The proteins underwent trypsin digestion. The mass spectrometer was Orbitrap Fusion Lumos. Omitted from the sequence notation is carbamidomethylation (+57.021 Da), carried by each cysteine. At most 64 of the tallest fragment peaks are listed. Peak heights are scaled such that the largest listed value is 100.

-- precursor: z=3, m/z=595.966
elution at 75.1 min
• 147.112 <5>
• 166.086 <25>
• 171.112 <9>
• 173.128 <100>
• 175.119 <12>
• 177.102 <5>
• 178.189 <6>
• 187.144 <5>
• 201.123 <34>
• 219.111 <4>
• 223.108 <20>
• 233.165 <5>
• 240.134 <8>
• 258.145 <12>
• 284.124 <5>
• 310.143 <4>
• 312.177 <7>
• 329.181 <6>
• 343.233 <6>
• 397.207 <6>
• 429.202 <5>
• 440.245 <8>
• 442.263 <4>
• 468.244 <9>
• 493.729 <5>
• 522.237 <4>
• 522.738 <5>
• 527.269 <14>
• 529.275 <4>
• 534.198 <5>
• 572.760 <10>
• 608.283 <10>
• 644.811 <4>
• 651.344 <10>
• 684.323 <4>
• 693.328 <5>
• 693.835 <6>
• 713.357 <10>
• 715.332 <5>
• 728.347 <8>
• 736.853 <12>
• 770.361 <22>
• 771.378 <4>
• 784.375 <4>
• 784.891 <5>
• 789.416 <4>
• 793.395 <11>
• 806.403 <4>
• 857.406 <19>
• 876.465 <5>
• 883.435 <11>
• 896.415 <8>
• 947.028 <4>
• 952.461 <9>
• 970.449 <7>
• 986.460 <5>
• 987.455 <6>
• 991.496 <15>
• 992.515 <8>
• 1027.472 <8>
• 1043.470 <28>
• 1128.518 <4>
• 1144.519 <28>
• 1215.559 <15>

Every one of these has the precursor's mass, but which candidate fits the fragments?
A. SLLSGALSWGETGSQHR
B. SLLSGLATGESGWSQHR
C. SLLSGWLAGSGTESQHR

Answer: B

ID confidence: near certain
Fragment annotation:
* 171.112 = internal-GL
* 173.128 = a2
* 175.119 = y1
* 201.123 = b2
* 240.134 = internal-LSG-H2O
* 258.145 = internal-LSG
* 312.177 = y2
* 329.181 = internal-SGLA
* 429.202 = y7^2
* 440.245 = b5-H2O
* 493.729 = y8^2
* 522.237 = y9^2
* 522.738 = y9^2 M+1
* 527.269 = y4
* 572.760 = y10^2
* 608.283 = y11^2
* 684.323 = y13-H2O^2
* 693.328 = y13^2
* 693.835 = y13^2 M+1
* 713.357 = y5
* 728.347 = y14-NH3^2
* 736.853 = y14^2
* 770.361 = y6
* 784.375 = y15-H2O^2
* 784.891 = y15-NH3^2
* 793.395 = y15^2
* 806.403 = b16^2
* 857.406 = y7
* 986.460 = y8
* 987.455 = y8 M+1
* 1043.470 = y9
* 1144.519 = y10
* 1215.559 = y11